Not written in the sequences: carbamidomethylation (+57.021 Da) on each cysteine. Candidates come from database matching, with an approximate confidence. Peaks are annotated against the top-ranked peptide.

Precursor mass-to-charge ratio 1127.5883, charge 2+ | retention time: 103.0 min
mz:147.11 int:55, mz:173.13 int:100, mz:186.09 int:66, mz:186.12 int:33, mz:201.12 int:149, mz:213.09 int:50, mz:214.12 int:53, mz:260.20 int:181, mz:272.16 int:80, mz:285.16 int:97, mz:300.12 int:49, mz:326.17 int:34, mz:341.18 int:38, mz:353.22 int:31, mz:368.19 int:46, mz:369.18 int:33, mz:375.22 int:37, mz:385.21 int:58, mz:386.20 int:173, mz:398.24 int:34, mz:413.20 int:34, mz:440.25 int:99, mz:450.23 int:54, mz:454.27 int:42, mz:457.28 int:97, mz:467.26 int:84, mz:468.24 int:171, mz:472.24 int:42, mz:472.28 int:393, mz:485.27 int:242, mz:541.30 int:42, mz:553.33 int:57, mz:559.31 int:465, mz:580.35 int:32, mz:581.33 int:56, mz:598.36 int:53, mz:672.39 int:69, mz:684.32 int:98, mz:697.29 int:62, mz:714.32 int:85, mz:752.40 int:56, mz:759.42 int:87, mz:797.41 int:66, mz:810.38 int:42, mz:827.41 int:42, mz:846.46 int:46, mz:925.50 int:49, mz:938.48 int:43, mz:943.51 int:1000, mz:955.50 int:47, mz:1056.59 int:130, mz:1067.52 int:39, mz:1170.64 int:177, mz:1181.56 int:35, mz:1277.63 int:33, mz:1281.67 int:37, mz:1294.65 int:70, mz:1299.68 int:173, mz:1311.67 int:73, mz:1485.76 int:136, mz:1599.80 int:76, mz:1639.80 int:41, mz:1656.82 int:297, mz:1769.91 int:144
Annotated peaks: 147.11 [y1] | 260.20 [y2] | 375.22 [y3] | 472.28 [y4] | 559.31 [y5] | 672.39 [y6] | 759.42 [y7] | 846.46 [y8] | 943.51 [y9] | 1056.59 [y10] | 1170.64 [y11] | 1299.68 [y12] | 1485.76 [y13] | 1599.80 [y14] | 1656.82 [y15] | 1769.91 [y16] | 201.12 [b2] | 272.16 [b3] | 386.20 [b4] | 485.27 [b5] | 598.36 [b6] | 955.50 [b9] | 1311.67 [b12] | 454.27 [y4-H2O] | 541.30 [y5-H2O] | 925.50 [y9-H2O] | 1281.67 [y12-H2O] | 1639.80 [y15-NH3] | 368.19 [b4-H2O] | 369.18 [b4-NH3] | 467.26 [b5-H2O] | 468.24 [b5-NH3] | 580.35 [b6-H2O] | 581.33 [b6-NH3] | 752.40 [b8-NH3] | 938.48 [b9-NH3] | 1067.52 [b10-NH3] | 1181.56 [b11-NH3] | 1294.65 [b12-NH3] | 173.13 [a2] | 457.28 [a5] | 186.09 [internal AN] | 186.12 [internal NV-CO] | 213.09 [internal PD] | 214.12 [internal NV] | 285.16 [internal ANV] | 300.12 [internal SPD] | 326.17 [internal PDI] | 385.21 [internal LPSS] | 398.24 [internal LANV] | 413.20 [internal ISPD] | 472.24 [internal PSSIS]
Top candidate: SLANVLGNWENLPSSISPDIK
Match confidence: 0.99
Lower-ranked matches: none found
Modifications: none
Error: -0.9 ppm
Matched intensity: 89%
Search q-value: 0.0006
From protein: SCY1-like protein 2 (Scyl2, Q8CFE4)
Location: 125-145
Species: Mus musculus

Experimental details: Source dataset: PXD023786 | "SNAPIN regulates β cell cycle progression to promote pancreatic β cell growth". Species sampled: Mus musculus. Conditions of this sample: strain: Min6; material: pancreatic beta cell line cells; treatment: anti-Flag pull-down; extract: Flag immunoprecipitation eluate. Enzyme used for proteolysis: trypsin. Setup: Orbitrap Fusion Lumos, HCD.